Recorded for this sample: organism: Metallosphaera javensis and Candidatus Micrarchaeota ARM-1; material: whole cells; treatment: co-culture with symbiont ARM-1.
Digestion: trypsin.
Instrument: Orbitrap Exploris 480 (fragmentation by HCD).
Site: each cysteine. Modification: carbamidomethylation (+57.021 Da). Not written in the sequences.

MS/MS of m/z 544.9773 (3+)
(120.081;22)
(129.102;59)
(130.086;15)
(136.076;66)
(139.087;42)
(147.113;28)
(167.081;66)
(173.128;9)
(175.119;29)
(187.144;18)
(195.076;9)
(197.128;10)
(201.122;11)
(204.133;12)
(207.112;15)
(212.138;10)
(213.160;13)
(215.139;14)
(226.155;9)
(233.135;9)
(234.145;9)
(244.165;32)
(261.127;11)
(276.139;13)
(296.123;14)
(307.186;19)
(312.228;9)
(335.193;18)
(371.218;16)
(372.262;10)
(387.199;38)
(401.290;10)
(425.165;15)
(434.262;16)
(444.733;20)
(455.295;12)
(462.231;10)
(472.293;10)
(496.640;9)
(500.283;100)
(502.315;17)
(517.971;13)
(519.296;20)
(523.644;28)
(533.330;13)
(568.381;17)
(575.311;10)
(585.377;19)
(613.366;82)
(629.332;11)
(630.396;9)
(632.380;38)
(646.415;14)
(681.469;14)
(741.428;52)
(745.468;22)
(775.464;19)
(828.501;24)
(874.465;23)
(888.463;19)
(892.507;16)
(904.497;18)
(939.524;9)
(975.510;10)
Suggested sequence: RTEILQM[Oxidation]LLM[Oxidation]KPK
Confidence: 99%
Mods: oxidation on M7 and oxidation on M10
Elemental formula: C71H129N19O20S2
Monoisotopic mass: 1631.9103 Da
Mass error: -0.1 ppm
Intensity explained: 50%
Bonds covered: 10 of 12
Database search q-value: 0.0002
Observed mass: 1631.910 Da
Residues the ladder does not order: R1-E3
Assigned peaks: y1-H2O (129.102), y1-NH3 (130.086), y1 (147.113), y2-H2O (226.155), y2 (244.165), b5 2+ (307.186), b6 2+ (371.218), y3 (372.262), b3 (387.199), b7 2+ (444.733), y4-CH4SO (455.295), b4 (500.283), y4 (519.296), p-CH4SO 3+ (523.644), y5-CH4SO (568.381), b5 (613.366), y5 (632.380), y6-CH4SO (681.469), b6 (741.428), y6 (745.468), y7-CH4SO (828.501), b7 (888.463), y7 (892.507)